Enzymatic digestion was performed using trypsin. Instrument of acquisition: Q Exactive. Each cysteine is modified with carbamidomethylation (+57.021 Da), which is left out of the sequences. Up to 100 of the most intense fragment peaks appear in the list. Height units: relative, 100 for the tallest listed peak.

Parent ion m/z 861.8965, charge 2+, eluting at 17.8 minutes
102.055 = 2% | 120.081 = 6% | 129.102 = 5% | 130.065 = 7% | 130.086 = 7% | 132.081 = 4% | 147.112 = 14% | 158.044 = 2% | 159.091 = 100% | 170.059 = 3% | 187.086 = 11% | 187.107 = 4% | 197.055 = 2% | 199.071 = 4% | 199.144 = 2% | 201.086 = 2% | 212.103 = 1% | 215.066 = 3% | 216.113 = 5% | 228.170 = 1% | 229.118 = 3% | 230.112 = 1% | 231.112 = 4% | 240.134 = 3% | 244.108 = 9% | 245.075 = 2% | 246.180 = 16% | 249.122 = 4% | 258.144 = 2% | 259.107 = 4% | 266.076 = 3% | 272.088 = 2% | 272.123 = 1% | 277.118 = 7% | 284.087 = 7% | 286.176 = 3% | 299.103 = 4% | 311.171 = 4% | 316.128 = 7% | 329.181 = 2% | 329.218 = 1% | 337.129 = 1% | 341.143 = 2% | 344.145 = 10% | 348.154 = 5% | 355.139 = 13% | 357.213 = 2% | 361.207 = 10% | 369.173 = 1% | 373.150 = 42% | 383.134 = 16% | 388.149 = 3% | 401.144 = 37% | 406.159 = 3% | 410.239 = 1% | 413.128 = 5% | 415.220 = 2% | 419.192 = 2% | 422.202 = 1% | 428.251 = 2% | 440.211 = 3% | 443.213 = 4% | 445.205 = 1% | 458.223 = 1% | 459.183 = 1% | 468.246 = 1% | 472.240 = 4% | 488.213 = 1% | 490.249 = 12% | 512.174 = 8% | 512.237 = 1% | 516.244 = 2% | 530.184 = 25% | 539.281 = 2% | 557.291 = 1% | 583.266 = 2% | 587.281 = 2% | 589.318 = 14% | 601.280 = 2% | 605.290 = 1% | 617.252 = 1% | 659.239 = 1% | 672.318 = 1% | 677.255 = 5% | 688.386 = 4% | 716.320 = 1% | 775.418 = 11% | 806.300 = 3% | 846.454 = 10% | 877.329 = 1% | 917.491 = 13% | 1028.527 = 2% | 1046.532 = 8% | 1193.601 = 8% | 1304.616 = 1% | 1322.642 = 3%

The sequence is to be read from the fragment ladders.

Neutral mass 1721.778 Da (precursor m/z 861.8965, 2+).

y series, C-terminal residue first, counted from water plus a proton (19.018):
y1 147.112: +128.094 = K
y2 246.180: +99.068 = V
y3 361.207: +115.027 = D
y4 490.249: +129.042 = E
y5 589.318: +99.069 = V
y6 688.386: +99.068 = V
y7 775.418: +87.032 = S
y8 846.454: +71.036 = A
y9 917.491: +71.037 = A
y10 1046.532: +129.041 = E
y11 1193.601: +147.069 = F
y12 1322.642: +129.041 = E
End of the y ladder to MH+: 400.14 = residues not identified by this step

Here is the b series, read from the N-terminus and starting from a proton (1.007):
b1 158.044: +157.037 = E with the terminal +27.99
b2 215.066: +57.022 = G
b3 401.144: +186.078 = W
b4 530.184: +129.040 = E
b5 677.255: +147.071 = F
b6 806.300: +129.045 = E
b7 877.329: +71.029 = A

The match is (fo)-EGWEFEAASVVEDVK (calculated mass 1721.778 Da).

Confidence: highly likely, 90%
Marked peaks: 159.091 W immonium, 373.150 a3, 401.144 b3, 530.184 b4, 383.134 b3-H2O, 246.180 y2, 589.318 y5, 147.112 y1, 917.491 y9, 490.249 y4, 775.418 y7, 361.207 y3, 846.454 y8, 344.145 internal VED, 244.108 internal GW, 1046.532 y10, 1193.601 y11, 512.174 b4-H2O, 130.086 y1-NH3, 277.118 internal EF, 316.128 internal WE, 120.081 F immonium, 216.113 internal GW-CO, 129.102 y1-H2O, 348.154 internal FEA, 677.255 b5, 688.386 y6, 187.107 internal SV, 472.240 y4-H2O, 259.107 internal EF-H2O, 443.213 internal VVED, 249.122 internal EF-CO, 215.066 b2, 388.149 internal EFE-H2O, 1322.642 y12, 240.134 internal ASV-H2O, 806.300 b6, 229.118 internal VE, 406.159 internal EFE, 286.176 internal SVV, 357.213 internal ASVV, 415.220 y8-NH3^2, 197.055 b2-H2O, 102.055 E immonium, 329.181 internal AASV, 201.086 internal EA, 245.075 internal ED, 199.144 internal VV, 258.144 internal ASV, 158.044 b1, 1028.527 y10-H2O, 419.192 internal FEAA, 230.112 internal AAS, 228.170 y2-H2O, 659.239 b5-H2O, 877.329 b7, 272.123 internal EAA, 212.103 internal AAS-H2O